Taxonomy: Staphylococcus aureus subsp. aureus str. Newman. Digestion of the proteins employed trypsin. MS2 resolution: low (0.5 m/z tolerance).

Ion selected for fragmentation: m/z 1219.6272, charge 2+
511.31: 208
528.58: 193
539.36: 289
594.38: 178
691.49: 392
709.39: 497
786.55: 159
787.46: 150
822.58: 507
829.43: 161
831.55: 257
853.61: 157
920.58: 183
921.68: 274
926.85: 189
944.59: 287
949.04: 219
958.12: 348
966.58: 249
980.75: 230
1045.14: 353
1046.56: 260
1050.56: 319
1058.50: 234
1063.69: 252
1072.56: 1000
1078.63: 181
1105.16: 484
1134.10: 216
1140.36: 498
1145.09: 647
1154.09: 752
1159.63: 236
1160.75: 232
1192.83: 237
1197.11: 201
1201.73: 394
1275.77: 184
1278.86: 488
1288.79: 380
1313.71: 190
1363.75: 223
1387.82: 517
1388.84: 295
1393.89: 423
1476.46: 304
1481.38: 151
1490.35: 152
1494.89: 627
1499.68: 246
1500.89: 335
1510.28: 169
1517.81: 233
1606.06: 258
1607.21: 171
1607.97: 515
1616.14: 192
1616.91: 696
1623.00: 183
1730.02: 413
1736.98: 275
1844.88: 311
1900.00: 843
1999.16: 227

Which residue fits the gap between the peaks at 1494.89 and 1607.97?
Spacing 113.08 -> leucine or isoleucine (L/I), residue mass 113.08.

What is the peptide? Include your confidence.
TGAPLVYELTDDLEVIDK(+8)YYL, high, 99%

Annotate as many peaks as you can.
511.31 a6 | 539.36 b6 | 594.38 y4 | 709.39 y5 | 822.58 y6 | 831.55 b8 | 921.68 y7 | 944.59 b9 | 1050.56 y8 | 1105.16 y18^2 | 1275.77 b12 | 1278.86 y10 | 1393.89 y11 | 1494.89 y12 | 1517.81 b14 | 1607.97 y13 | 1616.91 b15 | 1730.02 b16 | 1736.98 y14 | 1844.88 b17 | 1900.00 y15 | 1999.16 y16

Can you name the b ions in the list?
b6, b8, b9, b12, b14, b15, b16 and b17.

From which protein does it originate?
2,3-bisphosphoglycerate-dependent phosphoglycerate mutase (gpmA, A6QJQ5), residues 208 to 228.

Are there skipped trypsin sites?
Missed cleavages: none.

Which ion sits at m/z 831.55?
m/z 831.55 corresponds to b8, i.e. the first 8 residues (TGAPLVYE), charge 1+.